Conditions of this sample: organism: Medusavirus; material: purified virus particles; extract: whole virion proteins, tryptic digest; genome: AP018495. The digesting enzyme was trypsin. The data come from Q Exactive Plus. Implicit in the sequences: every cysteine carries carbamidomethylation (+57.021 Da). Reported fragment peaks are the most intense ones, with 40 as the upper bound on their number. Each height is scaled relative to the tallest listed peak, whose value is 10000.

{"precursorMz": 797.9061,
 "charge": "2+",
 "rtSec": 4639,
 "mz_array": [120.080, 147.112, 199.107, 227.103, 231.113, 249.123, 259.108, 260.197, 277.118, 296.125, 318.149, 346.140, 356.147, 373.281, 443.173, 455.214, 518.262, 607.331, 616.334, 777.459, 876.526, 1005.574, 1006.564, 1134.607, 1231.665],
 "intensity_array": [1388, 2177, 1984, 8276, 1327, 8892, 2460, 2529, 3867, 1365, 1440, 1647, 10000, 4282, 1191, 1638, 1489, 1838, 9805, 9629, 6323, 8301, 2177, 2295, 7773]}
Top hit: EFSPEEVSSMVLIK
Confidence: 0.99
Modified residues: none
Mass error: +1.0 ppm
Share of listed intensity explained: 93%
Precursor neutral mass: 1593.798 Da
Residues whose order the peaks leave open: E1-F2, S8-V11
Peaks accounted for:
356.147 → PEE internal
616.334 → y11(2+)
777.459 → y7
249.123 → a2
1005.574 → y9
227.103 → PE internal
1231.665 → y11
876.526 → y8
373.281 → y3
277.118 → b2
260.197 → y2
259.108 → b2-H2O
1134.607 → y10
147.112 → y1
199.107 → PE-CO internal
607.331 → y11-H2O(2+)
346.140 → b3-H2O
455.214 → PEEV internal
318.149 → SMV internal
120.080 → immonium F